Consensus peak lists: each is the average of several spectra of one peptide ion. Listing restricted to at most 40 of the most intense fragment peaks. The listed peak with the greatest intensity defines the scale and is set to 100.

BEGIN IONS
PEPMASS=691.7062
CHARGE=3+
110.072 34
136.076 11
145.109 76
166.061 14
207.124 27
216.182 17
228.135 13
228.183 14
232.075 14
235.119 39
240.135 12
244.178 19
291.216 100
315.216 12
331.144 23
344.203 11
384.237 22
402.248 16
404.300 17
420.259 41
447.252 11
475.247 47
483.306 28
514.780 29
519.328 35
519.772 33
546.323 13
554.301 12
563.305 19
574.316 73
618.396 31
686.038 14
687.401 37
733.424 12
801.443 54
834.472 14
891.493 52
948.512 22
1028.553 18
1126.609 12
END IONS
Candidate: [iTRAQ4plex]-VAC[Carbamidomethyl]VINFPHGTDVVEK[iTRAQ4plex] (99%)
Share of listed intensity explained: 84%; Backbone bonds with an ion: 15 of 15; Stretches of unproven order: none
What each peak is: 110.072 (immonium H) | 145.109 (cleaved tag) | 207.124 (internal PH-CO) | 216.182 (a1) | 228.135 (internal IN) | 232.075 (internal AC[Carbamidomethyl]) | 235.119 (internal PH) | 244.178 (b1) | 291.216 (y1) | 315.216 (b2) | 331.144 (internal AC[Carbamidomethyl]V) | 402.248 (y2-H2O) | 420.259 (y2) | 447.252 (a3) | 475.247 (b3) | 514.780 (y8(2+)) | 519.328 (y3) | 546.323 (a4) | 554.301 (y9-H2O(2+)) | 563.305 (y9(2+)) | 574.316 (b4) | 618.396 (y4) | 686.038 (prec-NH3(3+)) | 687.401 (b5) | 733.424 (y5) | 801.443 (b6) | 834.472 (y6) | 891.493 (y7) | 948.512 (b7) | 1028.553 (y8)

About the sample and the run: The material is from Plasmodium falciparum. MS/MS fragmentation: HCD.